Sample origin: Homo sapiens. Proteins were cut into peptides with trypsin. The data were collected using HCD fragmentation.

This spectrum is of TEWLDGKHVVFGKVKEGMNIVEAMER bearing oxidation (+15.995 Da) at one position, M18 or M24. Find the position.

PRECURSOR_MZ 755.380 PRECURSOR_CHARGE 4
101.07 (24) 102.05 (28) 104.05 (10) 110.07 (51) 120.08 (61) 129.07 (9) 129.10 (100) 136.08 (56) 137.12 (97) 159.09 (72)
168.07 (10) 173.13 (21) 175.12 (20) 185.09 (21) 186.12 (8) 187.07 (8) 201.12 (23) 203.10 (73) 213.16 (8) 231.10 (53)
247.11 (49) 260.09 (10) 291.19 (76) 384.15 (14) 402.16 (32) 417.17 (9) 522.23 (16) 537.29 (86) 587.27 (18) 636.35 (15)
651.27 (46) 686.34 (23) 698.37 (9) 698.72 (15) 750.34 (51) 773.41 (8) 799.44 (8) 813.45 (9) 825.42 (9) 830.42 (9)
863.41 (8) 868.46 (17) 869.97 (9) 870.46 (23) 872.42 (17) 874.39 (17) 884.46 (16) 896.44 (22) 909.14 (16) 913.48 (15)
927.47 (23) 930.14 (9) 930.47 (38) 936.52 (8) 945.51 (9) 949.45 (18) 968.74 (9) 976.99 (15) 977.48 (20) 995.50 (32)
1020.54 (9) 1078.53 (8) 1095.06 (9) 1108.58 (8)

Placement on M24 fits y5 at 651.27, y6 at 750.34 and y8 at 977.48; placement on M18 does not. So it is M24: TEWLDGKHVVFGKVKEGMNIVEAM(+15.99)ER.

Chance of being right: 99%
Labelled peaks: 102.05 = E immonium | 104.05 = M immonium | 110.07 = H immonium | 120.08 = F immonium | 159.09 = W immonium | 175.12 = y1 | 203.10 = a2 | 231.10 = b2 | 417.17 = b3 | 522.23 = y4 | 587.27 = y5-CH4SO | 651.27 = y5 | 686.34 = y6-CH4SO | 750.34 = y6 | 825.42 = y14^2+ | 830.42 = y22^3+ | 863.41 = y7 | 927.47 = y16^2+ | 930.14 = y24^3+ | 949.45 = b8-H2O | 976.99 = y17^2+ | 977.48 = y8 | 1078.53 = b19^2+ | 1095.06 = y19^2+